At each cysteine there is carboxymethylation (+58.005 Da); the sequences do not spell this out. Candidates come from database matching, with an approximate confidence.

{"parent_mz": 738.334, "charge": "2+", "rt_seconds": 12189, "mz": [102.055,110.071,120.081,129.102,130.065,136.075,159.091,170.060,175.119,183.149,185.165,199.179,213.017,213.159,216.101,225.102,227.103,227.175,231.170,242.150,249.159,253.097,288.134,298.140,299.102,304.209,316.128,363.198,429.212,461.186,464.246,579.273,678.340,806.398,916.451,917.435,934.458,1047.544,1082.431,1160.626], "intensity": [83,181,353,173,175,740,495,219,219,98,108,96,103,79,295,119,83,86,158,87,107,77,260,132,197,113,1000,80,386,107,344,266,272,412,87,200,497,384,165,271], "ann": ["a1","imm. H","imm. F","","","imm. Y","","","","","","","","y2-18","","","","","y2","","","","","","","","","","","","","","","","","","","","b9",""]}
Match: EYHYGNNFGYIV
Certainty: tentative

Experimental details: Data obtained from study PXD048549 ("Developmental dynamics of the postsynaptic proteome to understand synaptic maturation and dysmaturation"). The study covers Callithrix jacchus and Mus musculus. The study tracks how the protein composition of the postsynaptic density changes during brain development in mice (2 to 12 weeks) and common marmosets (0 to 24 months) using label-free proteomics of purified postsynaptic density fractions. This dataset holds a single marmoset brain run, so it supports no within-dataset comparison. Recorded for this sample: health: normal; time: adult; extract: postsynaptic density fraction. Protease for the digest: trypsin. Fragment spectra were generated by HCD and measured on Q Exactive HF-X.